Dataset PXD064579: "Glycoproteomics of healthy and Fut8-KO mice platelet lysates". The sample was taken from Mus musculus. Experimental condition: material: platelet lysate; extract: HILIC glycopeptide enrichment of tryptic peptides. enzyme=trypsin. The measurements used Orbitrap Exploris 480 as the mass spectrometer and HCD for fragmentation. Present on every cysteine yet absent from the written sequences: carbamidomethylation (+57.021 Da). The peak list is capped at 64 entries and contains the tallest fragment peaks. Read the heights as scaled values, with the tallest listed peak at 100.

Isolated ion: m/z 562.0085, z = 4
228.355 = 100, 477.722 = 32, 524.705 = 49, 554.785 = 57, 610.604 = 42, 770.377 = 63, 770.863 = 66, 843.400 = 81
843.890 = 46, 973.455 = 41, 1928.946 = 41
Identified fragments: 843.400: y7, 554.785: y9(2+), 770.377: y13(2+), 843.890: y14(2+), 973.455: y16(2+)
Call: NGQVCFSTQDHKPCNPVEK
Confidence: 90%
Mods: only the fixed ones | Calculated monoisotopic mass: 2244.0052 Da | Explained intensity: 47% | Backbone bonds with an ion: 5 of 18 | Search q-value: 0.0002 | Protein match: Protein phosphatase 1B (Ppm1b, P36993) | Residues: 159-177